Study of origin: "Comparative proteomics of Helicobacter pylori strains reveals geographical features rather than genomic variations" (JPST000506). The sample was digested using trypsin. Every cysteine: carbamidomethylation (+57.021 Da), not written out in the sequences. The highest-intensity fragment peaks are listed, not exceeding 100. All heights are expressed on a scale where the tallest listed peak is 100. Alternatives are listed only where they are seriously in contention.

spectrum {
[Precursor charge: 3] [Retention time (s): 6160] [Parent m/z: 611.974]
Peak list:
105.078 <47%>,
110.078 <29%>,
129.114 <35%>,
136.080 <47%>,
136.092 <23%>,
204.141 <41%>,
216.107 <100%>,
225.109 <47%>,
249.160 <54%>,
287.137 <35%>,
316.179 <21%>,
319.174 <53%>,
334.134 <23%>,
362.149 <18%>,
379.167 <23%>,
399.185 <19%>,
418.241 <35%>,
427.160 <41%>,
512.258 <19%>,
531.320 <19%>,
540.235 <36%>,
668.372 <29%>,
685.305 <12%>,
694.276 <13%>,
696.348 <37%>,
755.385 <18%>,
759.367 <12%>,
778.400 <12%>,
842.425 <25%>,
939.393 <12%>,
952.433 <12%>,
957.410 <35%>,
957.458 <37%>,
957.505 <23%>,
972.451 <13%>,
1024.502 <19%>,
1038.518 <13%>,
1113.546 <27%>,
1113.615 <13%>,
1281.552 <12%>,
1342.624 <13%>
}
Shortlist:
#1 SQYLTQGVDSSHIVDGK, possible, 60%
#2 SQYITQGVDSSHIVDGK, unlikely, 30%
Measured neutral mass: 1832.900 Da
Annotated peaks for the first candidate: 379.167 [b3]; 531.320 [y5]; 668.372 [y6]; 842.425 [y8]; 957.458 [y9]; 1038.518 [y10-H2O]; 1113.546 [y11]